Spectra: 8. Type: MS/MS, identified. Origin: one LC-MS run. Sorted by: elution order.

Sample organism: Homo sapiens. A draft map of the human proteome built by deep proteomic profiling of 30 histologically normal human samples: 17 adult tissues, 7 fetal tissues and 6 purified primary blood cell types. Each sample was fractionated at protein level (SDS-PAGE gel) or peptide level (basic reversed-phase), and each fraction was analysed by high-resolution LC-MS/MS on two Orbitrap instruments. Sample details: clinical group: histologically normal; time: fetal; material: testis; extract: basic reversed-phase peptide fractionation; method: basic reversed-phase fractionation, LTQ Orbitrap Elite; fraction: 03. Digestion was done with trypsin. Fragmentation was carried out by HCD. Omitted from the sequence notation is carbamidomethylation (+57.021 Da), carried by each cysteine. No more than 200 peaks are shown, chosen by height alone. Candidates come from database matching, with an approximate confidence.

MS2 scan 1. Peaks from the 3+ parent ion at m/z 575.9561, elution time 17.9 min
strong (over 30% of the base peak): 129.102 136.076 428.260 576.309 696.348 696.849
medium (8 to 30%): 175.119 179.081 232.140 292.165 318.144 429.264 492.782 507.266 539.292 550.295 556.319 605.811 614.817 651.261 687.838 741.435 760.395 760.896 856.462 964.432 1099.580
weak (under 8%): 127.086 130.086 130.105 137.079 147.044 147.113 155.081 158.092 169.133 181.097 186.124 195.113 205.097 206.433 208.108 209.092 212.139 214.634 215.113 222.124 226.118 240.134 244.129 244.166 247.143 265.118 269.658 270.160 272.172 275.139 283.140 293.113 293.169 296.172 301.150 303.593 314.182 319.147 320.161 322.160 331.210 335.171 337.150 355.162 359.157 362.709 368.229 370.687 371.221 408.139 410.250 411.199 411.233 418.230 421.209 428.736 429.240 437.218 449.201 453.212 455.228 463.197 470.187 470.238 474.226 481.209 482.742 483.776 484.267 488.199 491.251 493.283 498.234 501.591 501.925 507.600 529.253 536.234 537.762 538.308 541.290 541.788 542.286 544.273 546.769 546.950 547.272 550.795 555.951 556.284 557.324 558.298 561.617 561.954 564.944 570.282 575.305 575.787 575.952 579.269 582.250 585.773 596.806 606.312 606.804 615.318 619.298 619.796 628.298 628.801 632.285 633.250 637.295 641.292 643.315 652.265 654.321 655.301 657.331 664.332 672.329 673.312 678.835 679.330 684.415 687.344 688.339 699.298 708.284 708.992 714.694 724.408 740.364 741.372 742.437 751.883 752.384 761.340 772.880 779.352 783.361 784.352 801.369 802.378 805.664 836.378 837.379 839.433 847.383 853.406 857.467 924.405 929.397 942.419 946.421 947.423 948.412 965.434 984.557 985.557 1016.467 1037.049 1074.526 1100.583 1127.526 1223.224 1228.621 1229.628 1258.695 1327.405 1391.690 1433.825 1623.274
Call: (+43.01)-YKYEDKDGKQPVGR 99%
Modified residues: carbamylation on the N-terminus
Theoretical neutral mass: 1724.8482 Da
Precursor mass error: -1.0 ppm
Share of listed intensity explained: 62%
Cleavages seen: 13 of 13
Observed mass: 1724.846 Da
Stretches of unproven order: none
Peak labels:
428.260: y4
696.348: y12++
696.849: y12++ M+1
136.076: Imm-Y
556.319: y5
292.165: internal-KY
856.462: y8
741.435: y7
179.081: a1
550.295: y10++
492.782: y9++
614.817: y11++
760.395: y13++
605.811: y11-H2O++
539.292: y5-NH3
232.140: y2
429.264: y4 M+1
687.838: y12-NH3++
507.266: y13+++
760.896: y13++ M+1
175.119: y1
318.144: b2-NH3
1099.580: y10
507.600: y13+++ M+1
244.129: internal-DK
265.118: internal-YE-CO
615.318: y11++ M+1
493.283: y9++ M+1
687.344: y12-H2O++
226.118: internal-QP
550.795: y10++ M+1
857.467: y8 M+1
742.437: y7 M+1
606.312: y11-H2O++ M+1
688.339: y12-NH3++ M+1
371.221: y7++
408.139: internal-YED
293.113: internal-YE
984.557: y9
331.210: y3
557.324: y5 M+1
536.234: internal-KYED
214.634: y4++
186.124: internal-GK
411.233: y4-NH3
314.182: y3-NH3
484.267: y9-NH3++
684.415: y6
498.234: b3
1100.583: y10 M+1
1228.621: y11
428.736: y8++
488.199: internal-EDKD
359.157: internal-DKD
410.250: y4-H2O
293.169: internal-KY M+1
985.557: y9 M+1
429.240: y8++ M+1
483.776: y9-H2O++
724.408: y7-NH3
541.788: y10-NH3++
215.113: y2-NH3
362.709: y7-NH3++
751.883: y13-NH3++
1229.628: y11 M+1
481.209: b3-NH3
158.092: y1-NH3
641.292: b10-NH3++
470.238: a3
541.290: y10-H2O++
839.433: y8-NH3
585.773: b9++
575.952: prec+++
137.079: Imm-Y M+1
319.147: b2-NH3 M+1
752.384: y13-NH3++ M+1
335.171: b2
1391.690: y12
421.209: internal-KYE
542.286: y10-NH3++ M+1
301.150: internal-KDG
570.282: prec-NH3+++

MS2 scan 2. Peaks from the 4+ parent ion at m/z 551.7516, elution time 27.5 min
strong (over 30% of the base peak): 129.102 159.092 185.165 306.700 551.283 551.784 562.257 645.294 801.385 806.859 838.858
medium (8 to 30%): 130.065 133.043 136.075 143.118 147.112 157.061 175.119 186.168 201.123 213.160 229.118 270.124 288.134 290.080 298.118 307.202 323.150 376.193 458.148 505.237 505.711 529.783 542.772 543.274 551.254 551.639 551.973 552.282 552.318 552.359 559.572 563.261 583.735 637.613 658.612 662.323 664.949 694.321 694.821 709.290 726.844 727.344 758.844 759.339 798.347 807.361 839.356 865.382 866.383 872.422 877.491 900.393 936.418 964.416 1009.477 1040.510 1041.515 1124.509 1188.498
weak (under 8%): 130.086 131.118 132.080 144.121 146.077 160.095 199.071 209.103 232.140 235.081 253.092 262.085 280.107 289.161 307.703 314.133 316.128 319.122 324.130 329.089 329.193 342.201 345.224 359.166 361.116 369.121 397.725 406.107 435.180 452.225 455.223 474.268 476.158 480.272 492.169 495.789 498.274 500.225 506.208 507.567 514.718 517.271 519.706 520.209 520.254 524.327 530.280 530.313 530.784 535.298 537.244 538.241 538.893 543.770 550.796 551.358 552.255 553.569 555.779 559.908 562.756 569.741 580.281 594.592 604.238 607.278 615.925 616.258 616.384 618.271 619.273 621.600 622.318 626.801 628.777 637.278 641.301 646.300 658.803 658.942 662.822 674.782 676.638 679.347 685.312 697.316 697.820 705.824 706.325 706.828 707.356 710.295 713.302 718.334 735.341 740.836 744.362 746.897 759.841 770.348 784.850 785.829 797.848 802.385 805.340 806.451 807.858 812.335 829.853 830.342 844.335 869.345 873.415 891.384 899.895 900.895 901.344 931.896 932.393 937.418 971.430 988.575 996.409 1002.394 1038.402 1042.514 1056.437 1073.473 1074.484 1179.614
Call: LVEWCEAKDHAGVM(+15.99)GESNR 99%
Modified residues: oxidation on M14
Theoretical neutral mass: 2202.9786 Da
Precursor mass error: -0.6 ppm
Share of listed intensity explained: 47%
Cleavages seen: 16 of 18
Observed mass: 2202.977 Da
Stretches of unproven order: L1-V2, G12-V13
Peak labels:
185.165: a2
562.257: y5
159.092: Imm-W
838.858: y15++
801.385: y8-CH4SO
806.859: y15-CH4SO++
645.294: y6-CH4SO
709.290: y6
213.160: b2
865.382: y8
694.321: y13++
175.119: y1
807.361: y15-CH4SO++ M+1
839.356: y15++ M+1
872.422: y9-CH4SO
376.193: y3
133.043: Imm-C(cam)
662.323: y13-CH4SO++
936.418: y9
758.844: y14++
726.844: y14-CH4SO++
759.339: y14++ M+1
505.237: y4
1009.477: y10-CH4SO
563.261: y5 M+1
727.344: y14-CH4SO++ M+1
866.383: y8 M+1
186.168: a2 M+1
458.148: internal-EWC-H2O
1124.509: y11-CH4SO
1188.498: y11
694.821: y13++ M+1
559.572: y15+++
964.416: y17-CH4SO++
900.393: y16-CH4SO++ M+1
289.161: y2
899.895: y16-CH4SO++
932.393: y16++ M+1
646.300: y6-CH4SO M+1
621.600: y16+++
662.822: y13-CH4SO++ M+1
830.342: y15-NH3++
744.362: y7-CH4SO
559.908: y15+++ M+1
685.312: y13-H2O++
931.896: y16++
626.801: y12-CH4SO++
829.853: y15-H2O++
452.225: internal-AKDH
996.409: y17++
476.158: internal-EWC
658.803: y12++
802.385: y8-CH4SO M+1
361.116: internal-CEA
342.201: b3
807.858: y15-CH4SO++ M+2
1073.473: y10
759.841: y14++ M+2
1074.484: y10 M+1
710.295: y6 M+1
160.095: Imm-W M+1
359.166: y3-NH3
324.130: internal-DHA
937.418: y9 M+1
900.895: y16-CH4SO++ M+2
537.244: y10++

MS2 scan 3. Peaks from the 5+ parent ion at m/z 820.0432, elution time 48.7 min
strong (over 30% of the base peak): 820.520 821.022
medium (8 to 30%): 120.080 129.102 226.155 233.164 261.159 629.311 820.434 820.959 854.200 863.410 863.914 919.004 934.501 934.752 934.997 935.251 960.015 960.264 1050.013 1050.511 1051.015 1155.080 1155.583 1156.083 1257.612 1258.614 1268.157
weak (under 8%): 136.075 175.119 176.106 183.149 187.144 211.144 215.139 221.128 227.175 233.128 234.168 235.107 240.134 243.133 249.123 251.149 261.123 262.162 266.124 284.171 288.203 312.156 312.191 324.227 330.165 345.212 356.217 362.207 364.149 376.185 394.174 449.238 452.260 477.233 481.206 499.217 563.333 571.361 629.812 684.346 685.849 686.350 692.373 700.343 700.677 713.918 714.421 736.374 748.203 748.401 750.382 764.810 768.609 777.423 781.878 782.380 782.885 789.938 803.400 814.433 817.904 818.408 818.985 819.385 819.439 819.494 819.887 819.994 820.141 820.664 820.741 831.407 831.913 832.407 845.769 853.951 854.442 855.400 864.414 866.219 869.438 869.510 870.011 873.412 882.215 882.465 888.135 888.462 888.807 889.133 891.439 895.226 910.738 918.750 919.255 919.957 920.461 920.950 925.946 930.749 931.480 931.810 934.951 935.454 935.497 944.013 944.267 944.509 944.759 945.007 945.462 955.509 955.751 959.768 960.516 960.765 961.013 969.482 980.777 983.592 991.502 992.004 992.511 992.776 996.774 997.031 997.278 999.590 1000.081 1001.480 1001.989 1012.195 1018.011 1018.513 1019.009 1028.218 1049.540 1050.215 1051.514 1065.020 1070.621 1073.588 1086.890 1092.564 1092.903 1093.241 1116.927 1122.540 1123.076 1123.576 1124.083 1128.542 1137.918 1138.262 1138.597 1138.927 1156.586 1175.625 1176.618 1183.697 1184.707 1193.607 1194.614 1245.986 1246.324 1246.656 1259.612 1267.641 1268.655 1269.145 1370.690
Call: IFTPLLHQIELEKPKPIPYIYGSRGPTEADELM(+15.99)KR 90%
Modified residues: oxidation on M33
Theoretical neutral mass: 4095.1867 Da
Precursor mass error: -1.7 ppm
Share of listed intensity explained: 28%
Cleavages seen: 17 of 34
Observed mass: 4095.180 Da
Stretches of unproven order: I1-F2, P4-L5, H7-Q8, I9-E12, P14-K15, P16-I17, G22-E28, A29-D30, L32-K34
Peak labels:
233.164: a2
261.159: b2
1050.511: y18++ M+1
1050.013: y18++
1155.583: y20++ M+1
1051.015: y18++ M+2
863.914: y15++ M+1
1155.080: y20++
863.410: y15++
1156.083: y20++ M+2
120.080: Imm-F
1018.513: y18-CH4SO++ M+1
700.677: y18+++ M+1
1138.262: y29+++ M+1
700.343: y18+++
1018.011: y18-CH4SO++
175.119: y1
362.207: b3
888.462: y23+++ M+1
919.957: y16++
781.878: y14++
1001.989: y17++ M+1
1123.576: y20-CH4SO++ M+1
1138.597: y29+++ M+2
1123.076: y20-CH4SO++
1156.586: y20++ M+3
1051.514: y18++ M+3
782.885: y14++ M+2
136.075: Imm-Y
920.461: y16++ M+1
563.333: y4
864.414: y15++ M+2
782.380: y14++ M+1
999.590: b17++
1138.927: y29+++ M+3
356.217: internal-IEL
262.162: b2 M+1
1267.641: y22++
1124.083: y20-CH4SO++ M+2
692.373: y5
1049.540: y27+++
1019.009: y18-CH4SO++ M+2
1137.918: y29+++
312.191: internal-TPL
324.227: internal-PLL
1001.480: y17++
969.482: y17-CH4SO++
1073.588: b28+++
234.168: a2 M+1
1175.625: y30+++
814.433: y7-CH4SO
888.135: y23+++

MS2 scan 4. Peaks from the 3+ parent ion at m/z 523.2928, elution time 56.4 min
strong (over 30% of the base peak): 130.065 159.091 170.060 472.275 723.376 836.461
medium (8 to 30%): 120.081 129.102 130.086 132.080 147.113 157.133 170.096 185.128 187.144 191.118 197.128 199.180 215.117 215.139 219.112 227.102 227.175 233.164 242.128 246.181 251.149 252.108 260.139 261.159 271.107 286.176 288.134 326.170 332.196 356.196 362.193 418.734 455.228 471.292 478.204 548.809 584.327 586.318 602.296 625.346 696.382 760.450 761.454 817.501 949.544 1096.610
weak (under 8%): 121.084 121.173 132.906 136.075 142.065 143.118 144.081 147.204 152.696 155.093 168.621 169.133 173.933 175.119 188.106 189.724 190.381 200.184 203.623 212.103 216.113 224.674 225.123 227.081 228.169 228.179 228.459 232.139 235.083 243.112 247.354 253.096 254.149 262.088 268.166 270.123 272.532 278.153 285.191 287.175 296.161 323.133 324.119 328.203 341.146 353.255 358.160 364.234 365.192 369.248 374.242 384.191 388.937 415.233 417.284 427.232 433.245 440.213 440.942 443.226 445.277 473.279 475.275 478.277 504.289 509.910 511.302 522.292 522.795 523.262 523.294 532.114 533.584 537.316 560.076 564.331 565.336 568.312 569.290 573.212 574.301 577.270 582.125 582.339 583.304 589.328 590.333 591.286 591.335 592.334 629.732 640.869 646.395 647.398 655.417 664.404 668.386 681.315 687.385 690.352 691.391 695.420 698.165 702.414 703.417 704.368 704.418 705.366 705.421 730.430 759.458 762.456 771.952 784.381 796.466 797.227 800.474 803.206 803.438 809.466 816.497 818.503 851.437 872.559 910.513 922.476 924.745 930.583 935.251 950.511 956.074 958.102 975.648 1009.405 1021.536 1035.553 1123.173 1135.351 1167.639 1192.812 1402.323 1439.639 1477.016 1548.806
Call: WTLAFLLHNPQ(+0.98)VK 90%; WTLAFLLHN(+0.98)PQVK 10%
Too few site-determining ions to place the modification firmly.
Modified residues: deamidation on Q11
Theoretical neutral mass: 1566.8558 Da
Precursor mass error: +0.5 ppm
Share of listed intensity explained: 40%
Cleavages seen: 10 of 12
Observed mass: 1566.857 Da
Stretches of unproven order: A4-F5, P10-Q11
Peak labels for the leading candidate:
159.091: Imm-W
472.275: y4
723.376: y6
836.461: y7
129.102: y1-H2O
246.181: y2
147.113: y1
332.196: internal-LAF
586.318: y5
120.081: Imm-F
949.544: y8
130.086: y1-NH3
362.193: y6++
286.176: internal-TLA
584.327: y10++
326.170: internal-PQ(+0.98)V
418.734: y7++
260.139: a2
288.134: b2
478.204: internal-HNPQ(+0.98)
1167.639: y10
365.192: internal-LHN
270.123: b2-H2O
475.275: y8++
478.277: internal-LLHN
440.213: internal-NPQ(+0.98)V
341.146: internal-NPQ(+0.98)
640.869: y11++
268.166: internal-TLA-H2O
569.290: y5-NH3
691.391: y12++
523.294: prec+++
511.302: internal-FLLH
364.234: internal-LLH
433.245: internal-TLAF
473.279: y4 M+1
228.169: y2-H2O
445.277: internal-LAFL
374.242: internal-FLL
121.084: Imm-F M+1

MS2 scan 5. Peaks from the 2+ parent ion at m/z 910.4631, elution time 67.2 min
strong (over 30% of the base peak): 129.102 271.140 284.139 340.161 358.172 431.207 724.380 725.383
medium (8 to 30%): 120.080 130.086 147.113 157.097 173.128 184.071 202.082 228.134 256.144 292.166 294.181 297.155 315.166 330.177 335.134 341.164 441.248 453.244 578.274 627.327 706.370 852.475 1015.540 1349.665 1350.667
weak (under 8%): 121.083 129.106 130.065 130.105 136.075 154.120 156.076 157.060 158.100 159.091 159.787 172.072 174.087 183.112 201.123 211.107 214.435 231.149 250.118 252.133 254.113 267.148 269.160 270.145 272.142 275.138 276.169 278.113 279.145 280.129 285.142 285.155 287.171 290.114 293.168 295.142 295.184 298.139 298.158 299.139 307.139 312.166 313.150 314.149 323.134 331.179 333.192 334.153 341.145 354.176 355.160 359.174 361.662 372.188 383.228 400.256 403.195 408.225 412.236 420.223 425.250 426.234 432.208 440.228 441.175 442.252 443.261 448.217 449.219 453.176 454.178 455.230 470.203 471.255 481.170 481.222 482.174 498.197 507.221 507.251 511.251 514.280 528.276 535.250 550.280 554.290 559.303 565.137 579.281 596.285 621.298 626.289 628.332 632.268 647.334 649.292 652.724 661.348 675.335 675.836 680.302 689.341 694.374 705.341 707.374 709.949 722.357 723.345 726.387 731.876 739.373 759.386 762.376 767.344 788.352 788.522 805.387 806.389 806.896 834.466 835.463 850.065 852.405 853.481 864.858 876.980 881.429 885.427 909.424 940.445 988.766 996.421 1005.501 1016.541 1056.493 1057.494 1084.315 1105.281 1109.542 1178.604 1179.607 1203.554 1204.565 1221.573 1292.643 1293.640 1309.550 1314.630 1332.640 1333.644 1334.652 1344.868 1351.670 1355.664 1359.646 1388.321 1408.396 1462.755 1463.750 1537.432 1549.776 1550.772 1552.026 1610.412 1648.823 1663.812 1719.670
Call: (+43.01)-LNSIGNYYKPWFFK 99%
Modified residues: carbamylation on the N-terminus
Theoretical neutral mass: 1818.9093 Da
Precursor mass error: +1.3 ppm
Share of listed intensity explained: 80%
Cleavages seen: 13 of 13
Observed mass: 1818.912 Da
Stretches of unproven order: none
Peak labels:
724.380: y5
340.161: b3-H2O
271.140: b2
129.102: a1
358.172: b3
725.383: y5 M+1
431.207: internal-PWF
284.139: internal-PW
157.097: b1
441.248: y3
297.155: internal-NSI-H2O
294.181: y2
1349.665: y10
335.134: internal-GNY
1350.667: y10 M+1
852.475: y6
147.113: y1
315.166: internal-NSI
330.177: a3
453.244: b4-H2O
578.274: internal-PWFF
202.082: internal-NS
1015.540: y7
184.071: internal-NS-H2O
256.144: internal-PW-CO
627.327: y4
292.166: internal-YK
341.164: b3-H2O M+1
130.086: y1-NH3
173.128: internal-SI-CO
120.080: Imm-F
559.303: internal-KPWF
136.075: Imm-Y
1016.541: y7 M+1
853.481: y6 M+1
174.087: internal-NS-CO
498.197: internal-GNYY
1178.604: y8
442.252: y3 M+1
285.142: internal-PW M+1
432.208: internal-PWF M+1
254.113: b2-NH3
1333.644: y10-NH3 M+1
1351.670: y10 M+2
675.335: y10++
1462.755: y11
341.145: b3-NH3
805.387: b7
579.281: internal-PWFF M+1
172.072: internal-GN
412.236: internal-KPW
1179.607: y8 M+1
788.352: b7-NH3
1332.640: y10-NH3
276.169: y2-H2O
1292.643: y9
359.174: b3 M+1
1549.776: y12
278.113: internal-NY
1463.750: y11 M+1
272.142: b2 M+1
295.142: internal-FF
1550.772: y12 M+1
726.387: y5 M+2
372.188: internal-NSIG
285.155: internal-IGN
295.184: y2 M+1
471.255: b4
267.148: internal-FF-CO
528.276: b5
448.217: internal-IGNY
201.123: internal-SI
250.118: internal-NY-CO
1293.640: y9 M+1
441.175: internal-NYY
806.389: b7 M+1
298.158: internal-NSI-H2O M+1
511.251: b5-NH3
731.876: y11++
675.836: y10++ M+1
628.332: y4 M+1
481.222: internal-WFF
334.153: internal-WF
159.091: Imm-W
331.179: a3 M+1
293.168: internal-YK M+1
1663.812: y13
1334.652: y10-NH3 M+2
183.112: internal-SI-H2O
455.230: internal-YYK
443.261: a4
158.100: b1 M+1
449.219: internal-IGNY M+1
121.083: Imm-F M+1

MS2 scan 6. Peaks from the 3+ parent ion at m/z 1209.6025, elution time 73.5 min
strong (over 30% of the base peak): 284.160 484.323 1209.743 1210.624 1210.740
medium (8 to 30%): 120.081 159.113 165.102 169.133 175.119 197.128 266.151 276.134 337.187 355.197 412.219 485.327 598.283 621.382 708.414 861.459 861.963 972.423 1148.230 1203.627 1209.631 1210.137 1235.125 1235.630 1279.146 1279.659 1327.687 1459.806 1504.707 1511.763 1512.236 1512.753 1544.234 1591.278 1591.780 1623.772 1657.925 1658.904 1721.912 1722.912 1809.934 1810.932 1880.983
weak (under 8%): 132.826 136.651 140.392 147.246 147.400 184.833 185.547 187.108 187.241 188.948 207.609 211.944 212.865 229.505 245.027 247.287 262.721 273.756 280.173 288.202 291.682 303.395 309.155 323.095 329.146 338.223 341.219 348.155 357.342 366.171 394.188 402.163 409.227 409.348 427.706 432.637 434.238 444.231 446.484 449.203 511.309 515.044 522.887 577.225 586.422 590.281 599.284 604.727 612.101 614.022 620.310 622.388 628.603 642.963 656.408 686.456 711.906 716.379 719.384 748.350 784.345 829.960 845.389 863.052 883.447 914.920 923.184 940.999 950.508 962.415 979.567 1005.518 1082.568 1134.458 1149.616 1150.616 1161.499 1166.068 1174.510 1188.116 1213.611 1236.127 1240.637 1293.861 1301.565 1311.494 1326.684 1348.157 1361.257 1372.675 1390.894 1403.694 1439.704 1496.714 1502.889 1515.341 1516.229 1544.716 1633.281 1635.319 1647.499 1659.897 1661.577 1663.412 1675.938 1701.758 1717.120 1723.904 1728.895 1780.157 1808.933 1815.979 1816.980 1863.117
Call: SVPVSAGGEGETSPYSLEASPLGQLMNM(+15.99)LSHPVIR 85%
Modified residues: oxidation on M28
Theoretical neutral mass: 3625.7756 Da
Precursor mass error: +2.8 ppm
Share of listed intensity explained: 31%
Cleavages seen: 14 of 34
Observed mass: 3625.786 Da
Stretches of unproven order: S1-V2, V4-S13, P14-A19, P21-L22, G23-Q24, N27-L29, P32-V33
Peak labels:
484.323: y4
284.160: b3
175.119: y1
1722.912: y15 M+1
1657.925: y15-CH4SO
1721.912: y15
861.963: y15++ M+1
621.382: y5
159.113: a2
708.414: y6
1235.125: y22++
485.327: y4 M+1
861.459: y15++
1235.630: y22++ M+1
1511.763: y13
355.197: internal-PVSA
1810.932: y16 M+2
1809.934: y16 M+1
266.151: b3-H2O
1327.687: y11 M+1
412.219: internal-PVSAG
1326.684: y11
1082.568: y9
1149.616: y10-CH4SO
187.108: b2
590.281: internal-PYSLE
1815.979: y17-CH4SO
1808.933: y16
1816.980: y17-CH4SO M+1
622.388: y5 M+1
950.508: y8-H2O
288.202: y2
1150.616: y10-CH4SO M+1
1236.127: y22++ M+2
1213.611: y10
1723.904: y15 M+2
449.203: internal-TSPY
348.155: internal-SPY

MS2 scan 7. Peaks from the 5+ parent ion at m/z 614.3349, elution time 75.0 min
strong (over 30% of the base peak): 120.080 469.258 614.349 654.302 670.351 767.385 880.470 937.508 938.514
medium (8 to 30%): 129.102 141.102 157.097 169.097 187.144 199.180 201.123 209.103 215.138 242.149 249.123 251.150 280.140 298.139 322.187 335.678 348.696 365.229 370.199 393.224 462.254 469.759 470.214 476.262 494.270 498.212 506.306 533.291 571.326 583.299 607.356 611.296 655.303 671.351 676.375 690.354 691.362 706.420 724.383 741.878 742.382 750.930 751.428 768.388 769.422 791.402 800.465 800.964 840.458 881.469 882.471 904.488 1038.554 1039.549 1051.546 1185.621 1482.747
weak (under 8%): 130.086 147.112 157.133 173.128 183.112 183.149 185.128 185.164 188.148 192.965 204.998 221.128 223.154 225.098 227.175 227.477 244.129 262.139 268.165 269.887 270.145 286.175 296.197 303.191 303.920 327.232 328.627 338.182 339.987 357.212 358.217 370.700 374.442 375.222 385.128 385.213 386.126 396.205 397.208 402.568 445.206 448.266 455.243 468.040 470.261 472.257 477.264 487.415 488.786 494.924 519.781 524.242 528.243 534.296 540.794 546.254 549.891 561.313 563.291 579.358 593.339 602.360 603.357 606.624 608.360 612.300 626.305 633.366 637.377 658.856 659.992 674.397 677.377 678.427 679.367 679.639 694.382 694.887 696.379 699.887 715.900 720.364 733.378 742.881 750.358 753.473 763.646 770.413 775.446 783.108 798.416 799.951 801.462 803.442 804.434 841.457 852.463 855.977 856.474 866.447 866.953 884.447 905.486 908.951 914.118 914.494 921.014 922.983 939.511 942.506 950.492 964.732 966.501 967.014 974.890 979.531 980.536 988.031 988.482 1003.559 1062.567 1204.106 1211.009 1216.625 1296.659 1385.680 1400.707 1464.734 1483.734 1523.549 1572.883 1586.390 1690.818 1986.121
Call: (+43.01)-LLSHCLLVTLAAHLPAEFTPAVHASLDK 99%
Modified residues: carbamylation on the N-terminus
Theoretical neutral mass: 3066.6325 Da
Precursor mass error: +1.8 ppm
Share of listed intensity explained: 61%
Cleavages seen: 21 of 27
Observed mass: 3066.638 Da
Stretches of unproven order: L2-S3, L10-H13, P15-E17
Peak labels:
937.508: y9
469.258: y9++
767.385: b6
880.470: b7
670.351: y6
654.302: b5
938.514: y9 M+1
120.080: Imm-F
129.102: a1
393.224: internal-LAAH
768.388: b6 M+1
469.759: y9++ M+1
280.140: internal-AAH
169.097: internal-PA
187.144: internal-TL-CO
494.270: b4
533.291: y5
1038.554: y10
840.458: y8
904.488: y25+++
141.102: internal-PA-CO
298.139: internal-PAE
769.422: y7
476.262: b4-H2O
322.187: internal-AHL
157.097: b1
881.469: b7 M+1
209.103: internal-AH
741.878: y14++
498.212: internal-LSHC
671.351: y6 M+1
251.150: internal-HL
215.138: internal-TL
882.471: b7 M+2
199.180: internal-LL-CO
742.382: y14++ M+1
462.254: y4
1185.621: y11
655.303: b5 M+1
201.123: internal-LS
249.123: internal-FT
335.678: y6++
1482.747: y14
1039.549: y10 M+1
147.112: y1
979.531: b8
262.139: y2
470.261: y9++ M+2
385.128: internal-SHC
221.128: internal-FT-CO
173.128: internal-LS-CO
563.291: internal-PAVHAS
841.457: y8 M+1
519.781: y10++
385.213: y7++
225.098: internal-SH
546.254: internal-PAEFT
223.154: internal-HL-CO
980.536: b8 M+1
1062.567: b9-H2O
798.416: y15++
357.212: b3
157.133: internal-LA-CO
445.206: internal-PAEF
939.511: y9 M+2
130.086: y1-NH3
286.175: internal-TLA
375.222: y3
626.305: a5
1464.734: y14-H2O
1296.659: y12-H2O
477.264: b4-H2O M+1
183.112: internal-LS-H2O
185.128: internal-LA
534.296: y5 M+1
540.794: b9++
494.924: y14+++
742.881: y14++ M+2
244.129: y2-H2O
227.175: internal-LL
268.165: internal-PAV
270.145: internal-TPA
188.148: internal-TL-CO M+1
338.182: internal-LSH

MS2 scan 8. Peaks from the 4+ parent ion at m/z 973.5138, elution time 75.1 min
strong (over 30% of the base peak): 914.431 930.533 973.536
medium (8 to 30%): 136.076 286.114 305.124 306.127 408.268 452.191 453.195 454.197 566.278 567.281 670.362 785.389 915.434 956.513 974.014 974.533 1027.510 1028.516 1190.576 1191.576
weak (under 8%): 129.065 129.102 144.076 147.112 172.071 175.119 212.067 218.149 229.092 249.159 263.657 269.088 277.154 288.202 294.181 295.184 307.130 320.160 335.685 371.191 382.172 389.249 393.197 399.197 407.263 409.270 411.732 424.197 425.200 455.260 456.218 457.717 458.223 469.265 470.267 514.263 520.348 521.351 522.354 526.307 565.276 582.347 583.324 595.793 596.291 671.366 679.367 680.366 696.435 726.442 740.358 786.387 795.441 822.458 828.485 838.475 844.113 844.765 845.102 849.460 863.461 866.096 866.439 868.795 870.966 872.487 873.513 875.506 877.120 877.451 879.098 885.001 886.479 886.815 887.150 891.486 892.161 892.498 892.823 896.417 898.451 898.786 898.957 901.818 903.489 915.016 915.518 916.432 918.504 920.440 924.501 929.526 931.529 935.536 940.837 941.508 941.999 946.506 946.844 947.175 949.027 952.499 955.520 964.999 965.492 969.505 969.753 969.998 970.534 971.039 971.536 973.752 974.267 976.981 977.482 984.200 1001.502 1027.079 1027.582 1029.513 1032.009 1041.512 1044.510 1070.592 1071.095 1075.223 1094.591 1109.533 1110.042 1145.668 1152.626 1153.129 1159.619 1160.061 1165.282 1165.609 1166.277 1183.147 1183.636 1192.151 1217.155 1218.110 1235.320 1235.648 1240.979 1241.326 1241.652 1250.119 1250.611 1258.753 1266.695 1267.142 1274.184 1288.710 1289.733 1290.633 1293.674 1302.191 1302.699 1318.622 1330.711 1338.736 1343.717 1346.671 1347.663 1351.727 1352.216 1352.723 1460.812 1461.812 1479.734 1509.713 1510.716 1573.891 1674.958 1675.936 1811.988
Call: (+42.01)-QGGLGPIRIPLLSDLTHQISKDYGVYLEDSGHTLR 90%
Modified residues: acetylation on the N-terminus
Theoretical neutral mass: 3890.0327 Da
Precursor mass error: -1.7 ppm
Share of listed intensity explained: 26%
Cleavages seen: 18 of 34
Observed mass: 3890.026 Da
Stretches of unproven order: G2-L4, G5-L15, H17-Q18, S20-D22, G24-V25
Peak labels:
914.431: y8
1027.510: y9
1190.576: y10
785.389: y7
670.362: y6
136.076: Imm-Y
1191.576: y10 M+1
1028.516: y9 M+1
915.434: y8 M+1
1346.671: y12
175.119: y1
786.387: y7 M+1
583.324: y5
1509.713: y13
595.793: y10++
671.366: y6 M+1
1347.663: y12 M+1
896.417: y8-H2O
514.263: y9++
389.249: y3
526.307: y4
1165.609: y31+++ M+1
977.482: y17++ M+1
1110.042: y19++ M+1
596.291: y10++ M+1
976.981: y17++
1240.979: y34+++
320.160: internal-YGV
335.685: y6++
1510.716: y13 M+1
458.223: y8++ M+1
288.202: y2
920.440: y16++
263.657: y4++
1109.533: y19++
1160.061: y20++
1165.282: y31+++
457.717: y8++
1029.513: y9 M+2
1183.147: b22-NH3++
955.520: b26+++
1032.009: y18-H2O++
828.485: b16-H2O++
916.432: y8 M+2
393.197: y7++